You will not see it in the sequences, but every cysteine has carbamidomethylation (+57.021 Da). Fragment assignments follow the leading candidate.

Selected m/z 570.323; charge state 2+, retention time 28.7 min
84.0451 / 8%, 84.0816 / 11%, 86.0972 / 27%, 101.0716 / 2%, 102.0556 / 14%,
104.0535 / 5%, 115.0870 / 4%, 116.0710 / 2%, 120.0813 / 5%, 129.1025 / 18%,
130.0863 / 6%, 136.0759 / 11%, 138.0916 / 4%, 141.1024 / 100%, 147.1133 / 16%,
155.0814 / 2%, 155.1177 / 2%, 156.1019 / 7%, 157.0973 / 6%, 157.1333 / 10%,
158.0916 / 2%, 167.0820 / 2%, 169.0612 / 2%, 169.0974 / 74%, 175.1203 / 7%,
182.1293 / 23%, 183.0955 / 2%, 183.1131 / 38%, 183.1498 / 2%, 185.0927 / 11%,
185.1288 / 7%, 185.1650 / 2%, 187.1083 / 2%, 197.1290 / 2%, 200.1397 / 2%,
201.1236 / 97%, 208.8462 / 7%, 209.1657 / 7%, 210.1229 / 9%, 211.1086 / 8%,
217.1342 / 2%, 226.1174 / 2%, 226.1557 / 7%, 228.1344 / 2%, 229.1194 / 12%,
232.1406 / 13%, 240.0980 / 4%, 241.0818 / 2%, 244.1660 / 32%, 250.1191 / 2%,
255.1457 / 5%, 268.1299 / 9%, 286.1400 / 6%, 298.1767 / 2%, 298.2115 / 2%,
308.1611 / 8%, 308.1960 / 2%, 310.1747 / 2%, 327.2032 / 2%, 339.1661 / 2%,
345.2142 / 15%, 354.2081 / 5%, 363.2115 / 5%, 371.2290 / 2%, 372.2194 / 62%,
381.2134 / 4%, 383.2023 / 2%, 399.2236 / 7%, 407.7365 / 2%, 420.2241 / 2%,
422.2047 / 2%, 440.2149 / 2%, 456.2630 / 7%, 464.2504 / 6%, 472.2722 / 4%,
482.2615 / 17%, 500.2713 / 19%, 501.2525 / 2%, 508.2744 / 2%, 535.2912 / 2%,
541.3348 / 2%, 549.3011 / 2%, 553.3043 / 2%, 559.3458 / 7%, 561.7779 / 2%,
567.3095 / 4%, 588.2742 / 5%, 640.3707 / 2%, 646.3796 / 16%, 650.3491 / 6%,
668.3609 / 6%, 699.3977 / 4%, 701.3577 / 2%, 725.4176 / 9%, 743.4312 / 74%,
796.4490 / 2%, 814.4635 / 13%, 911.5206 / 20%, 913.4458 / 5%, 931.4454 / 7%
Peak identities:
147.1133	y1
244.1660	y2
345.2142	y3
559.3458	y5
646.3796	y6
743.4312	y7
372.2194	y7^2
814.4635	y8
407.7365	y8^2
911.5206	y9
456.2630	y9^2
229.1194	b2
129.1025	y1-18
130.0863	y1-17
226.1557	y2-18
327.2032	y3-18
541.3348	y5-18
725.4176	y7-18
363.2115	y7-18^2
399.2236	y8-17^2
211.1086	b2-18
308.1611	b3-18
102.0556	a1
201.1236	a2
298.1767	a3
141.1024	internal PA-28
157.0973	internal PS-28
167.0820	internal PS-18
169.0974	internal PA
185.0927	internal PS
197.1290	internal VP
268.1299	internal PST-18
286.1400	internal PST
500.2713	internal PSTLT
84.0451	imm(E-18)
84.0816	imm(K-17)
86.0972	imm(L/I)
Plausible peptides:
#1 EVPAPSTLTPK: confident
PTMs: none
Molecular formula: C51H86N12O17
Calculated monoisotopic mass: 1138.6234 Da
Explained intensity: 71%
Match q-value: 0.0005
Source protein: Calcium-transporting ATPase (ATP2B3, A0ABI7VRQ7)
Location: 762-772
Neutral mass: 1138.631 Da

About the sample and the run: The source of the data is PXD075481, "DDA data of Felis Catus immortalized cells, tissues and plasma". Origin (species): Felis catus. The sample: material: brain tissue; health: healthy. Enzymatic digestion was performed using trypsin. Instrument and fragmentation method: Q Exactive HF, HCD.